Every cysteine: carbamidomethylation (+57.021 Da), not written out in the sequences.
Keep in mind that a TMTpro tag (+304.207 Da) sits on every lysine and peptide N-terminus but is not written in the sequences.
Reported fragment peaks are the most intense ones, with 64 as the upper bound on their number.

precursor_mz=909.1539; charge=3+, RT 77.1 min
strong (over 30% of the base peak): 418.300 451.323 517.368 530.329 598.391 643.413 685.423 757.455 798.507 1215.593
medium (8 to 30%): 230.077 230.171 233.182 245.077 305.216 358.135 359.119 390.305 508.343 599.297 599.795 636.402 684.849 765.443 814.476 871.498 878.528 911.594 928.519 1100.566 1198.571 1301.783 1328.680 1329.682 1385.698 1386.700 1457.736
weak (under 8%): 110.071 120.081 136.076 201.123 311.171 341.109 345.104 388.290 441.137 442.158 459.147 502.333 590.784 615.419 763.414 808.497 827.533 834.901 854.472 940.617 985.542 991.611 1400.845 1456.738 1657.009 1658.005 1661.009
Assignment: PQLNGGGGDDLGANDELISFK
Confidence in the match: 0.99
Mods: only the fixed ones
Calculated mass: 2724.4216 Da
Share of listed intensity explained: 69%
Bond coverage: 17 of 20
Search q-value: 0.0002
Protein match: Transcription factor 7-like 2 (TCF7L2, Q9NQB0)
Organism: Homo sapiens
Precursor neutral mass: 2724.440 Da
Order not shown by the fragments: P1-Q2, N14-E16
Matched peaks: 120.081 (F immonium) | 201.123 (int IS) | 230.077 (int ND) | 245.077 (int DE) | 305.216 (cleaved tag) | 341.109 (int NDE-H2O) | 345.104 (int GGDD) | 358.135 (int GAND) | 359.119 (int NDE) | 451.323 (y1) | 502.333 (a2) | 530.329 (b2) | 598.391 (y2) | 615.419 (a3) | 643.413 (b3) | 685.423 (y3) | 757.455 (b4) | 798.507 (y4) | 814.476 (b5) | 854.472 (b6-NH3) | 871.498 (b6) | 911.594 (y5) | 928.519 (b7) | 985.542 (b8) | 1100.566 (b9) | 1198.571 (b10-NH3) | 1215.593 (b10) | 1328.680 (b11) | 1329.682 (b11 iso1) | 1385.698 (b12) | 1386.700 (b12 iso1) | 1456.738 (b13) | 1457.736 (b13 iso1)
Probably co-isolated: IVPNVLLEQGK [z=2] - 508.343 (y2) | 517.368 (b2) | 636.402 (y3) | 765.443 (y4) | 827.533 (b5) | 878.528 (y5) | 940.617 (b6) | 991.611 (y6) | 1301.783 (y9) | 1400.845 (y10)

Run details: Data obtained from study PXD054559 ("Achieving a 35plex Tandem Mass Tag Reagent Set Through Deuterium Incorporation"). organism=Homo sapiens. Sample details: material: cells. The proteins were cleaved with trypsin. MS2 fragmentation method: HCD.